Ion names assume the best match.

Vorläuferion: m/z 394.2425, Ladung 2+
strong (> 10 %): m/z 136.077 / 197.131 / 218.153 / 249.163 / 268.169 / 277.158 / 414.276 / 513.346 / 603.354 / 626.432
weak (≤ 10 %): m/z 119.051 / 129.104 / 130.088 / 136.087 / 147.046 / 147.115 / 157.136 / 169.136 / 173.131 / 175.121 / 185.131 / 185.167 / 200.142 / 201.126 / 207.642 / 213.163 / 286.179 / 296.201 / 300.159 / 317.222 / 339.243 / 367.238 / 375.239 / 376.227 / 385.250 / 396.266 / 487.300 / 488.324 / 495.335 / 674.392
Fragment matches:
175.121,y1
375.239,y3
488.324,y4
603.354,y5
674.392,y6
185.131,b2
300.159,b3
157.136,a2
Candidates, best first:
1. IADLISR: good
Modifications: none
Matched intensity: 8%
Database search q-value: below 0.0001
Precursor neutral mass: 786.470 Da
Stretches of unproven order: I5-S6

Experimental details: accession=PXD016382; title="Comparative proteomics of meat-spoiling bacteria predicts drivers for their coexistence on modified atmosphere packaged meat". Conditions of this sample: material: bacterial cells; medium: meat simulation medium; time: exponential growth phase. Proteins were proteolysed with trypsin. The measurements used Q Exactive HF-X as the mass spectrometer and HCD for fragmentation.